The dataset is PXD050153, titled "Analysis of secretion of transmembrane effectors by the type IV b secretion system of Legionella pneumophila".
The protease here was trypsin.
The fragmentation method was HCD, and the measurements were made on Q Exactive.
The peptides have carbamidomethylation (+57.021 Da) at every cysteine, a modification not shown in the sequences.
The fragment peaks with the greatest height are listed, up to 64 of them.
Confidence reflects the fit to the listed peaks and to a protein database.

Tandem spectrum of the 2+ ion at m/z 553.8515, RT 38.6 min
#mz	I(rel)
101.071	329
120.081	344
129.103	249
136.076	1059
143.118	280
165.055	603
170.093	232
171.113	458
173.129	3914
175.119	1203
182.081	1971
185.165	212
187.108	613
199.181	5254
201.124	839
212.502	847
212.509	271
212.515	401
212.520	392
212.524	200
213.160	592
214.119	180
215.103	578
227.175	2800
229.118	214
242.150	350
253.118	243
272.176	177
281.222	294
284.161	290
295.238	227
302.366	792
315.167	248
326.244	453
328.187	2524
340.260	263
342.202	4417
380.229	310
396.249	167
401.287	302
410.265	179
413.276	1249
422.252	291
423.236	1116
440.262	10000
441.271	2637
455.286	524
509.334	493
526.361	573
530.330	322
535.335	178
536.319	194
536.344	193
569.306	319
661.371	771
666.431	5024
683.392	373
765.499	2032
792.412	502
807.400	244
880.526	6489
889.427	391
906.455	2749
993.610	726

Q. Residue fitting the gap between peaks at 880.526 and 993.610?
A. Gap 113.084: leucine or isoleucine (L/I), residue mass 113.084.

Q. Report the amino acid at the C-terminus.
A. The residue is arginine (R).

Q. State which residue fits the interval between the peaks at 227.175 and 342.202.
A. The separation is 115.027, consistent with aspartate (D) at residue mass 115.027.

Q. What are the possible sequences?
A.
1. ILDVLLPPAR, probability 99%

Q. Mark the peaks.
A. y4 440.262, y8 880.526, a2 199.181, y6 666.431, b3 342.202, b2 227.175, b4 441.271, int. LDV 328.187, y7 765.499, a4 413.276, y1 175.119, y4-NH3 423.236, int. LD-CO 201.124, y9 993.610, int. DV-CO 187.108, int. VL 213.160, int. DV 215.103, int. VLL 326.244, y4-H2O 422.252, int. LD 229.118, int. VL-CO 185.165, y5-NH3 536.319, b5-H2O 536.344

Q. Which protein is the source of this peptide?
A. ATP-dependent protease ATPase subunit HslU (hslU, Q5ZXU0), residues 131 to 140.